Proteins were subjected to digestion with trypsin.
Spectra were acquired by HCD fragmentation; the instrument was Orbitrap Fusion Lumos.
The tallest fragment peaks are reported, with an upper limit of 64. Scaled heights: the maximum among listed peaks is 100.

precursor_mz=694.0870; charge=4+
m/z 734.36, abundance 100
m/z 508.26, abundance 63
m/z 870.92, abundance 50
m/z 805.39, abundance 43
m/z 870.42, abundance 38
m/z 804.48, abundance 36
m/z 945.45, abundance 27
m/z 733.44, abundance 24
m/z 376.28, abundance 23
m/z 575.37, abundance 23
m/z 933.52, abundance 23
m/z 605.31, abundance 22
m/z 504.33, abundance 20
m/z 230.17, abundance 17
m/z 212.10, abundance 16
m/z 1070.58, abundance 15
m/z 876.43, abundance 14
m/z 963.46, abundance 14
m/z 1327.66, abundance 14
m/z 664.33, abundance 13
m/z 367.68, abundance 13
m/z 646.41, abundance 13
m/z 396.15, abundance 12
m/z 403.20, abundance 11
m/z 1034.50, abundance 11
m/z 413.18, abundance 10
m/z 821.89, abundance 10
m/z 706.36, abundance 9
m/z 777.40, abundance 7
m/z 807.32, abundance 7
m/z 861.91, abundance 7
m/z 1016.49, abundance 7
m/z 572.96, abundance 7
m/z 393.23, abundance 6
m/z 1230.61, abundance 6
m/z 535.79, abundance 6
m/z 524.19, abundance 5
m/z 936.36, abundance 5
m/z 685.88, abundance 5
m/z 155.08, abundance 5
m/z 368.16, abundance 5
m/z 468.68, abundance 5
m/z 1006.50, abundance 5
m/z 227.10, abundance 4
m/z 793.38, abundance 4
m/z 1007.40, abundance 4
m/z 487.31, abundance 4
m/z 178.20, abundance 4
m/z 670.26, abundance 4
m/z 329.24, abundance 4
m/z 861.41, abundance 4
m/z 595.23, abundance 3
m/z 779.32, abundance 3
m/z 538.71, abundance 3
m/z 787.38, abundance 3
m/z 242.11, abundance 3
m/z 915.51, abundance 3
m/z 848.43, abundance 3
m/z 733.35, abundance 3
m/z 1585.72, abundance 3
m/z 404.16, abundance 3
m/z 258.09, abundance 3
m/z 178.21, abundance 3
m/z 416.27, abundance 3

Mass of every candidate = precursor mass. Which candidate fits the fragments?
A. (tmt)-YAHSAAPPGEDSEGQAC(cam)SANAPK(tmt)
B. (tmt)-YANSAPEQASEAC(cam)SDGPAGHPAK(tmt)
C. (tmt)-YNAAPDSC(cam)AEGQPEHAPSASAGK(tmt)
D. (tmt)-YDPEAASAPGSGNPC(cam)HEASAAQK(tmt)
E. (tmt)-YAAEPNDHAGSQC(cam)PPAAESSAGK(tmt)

D

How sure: 0.99
Fragment assignments: y1 376.28, y2 504.33, y3 575.37, y4 646.41, y5 733.44, y6 804.48, y7 933.52, y8 1070.58, y8(2+) 535.79, y9 1230.61, y10 1327.66, y10(2+) 664.33, y13(2+) 793.38, y14(2+) 821.89, y15(2+) 870.42, b1 393.23, b2 508.26, b3 605.31, b4 734.36, b5 805.39, b6 876.43, b7 963.46, b8 1034.50, y2-NH3 487.31, y7-H2O 915.51, y15-H2O(2+) 861.41, y15-NH3(2+) 861.91, b5-H2O 787.38, b7-H2O 945.45, b8-H2O 1016.49, a4 706.36, a5 777.40, a6 848.43, a8 1006.50, int. PG 155.08, int. NP 212.10, int. PE 227.10, int. PGS 242.11, int. PC(cam) 258.09, int. PGSGN 413.18, int. PC(cam)HE 524.19, int. PC(cam)HEA 595.23, tag ion 230.17, y15(2+) M+1 870.92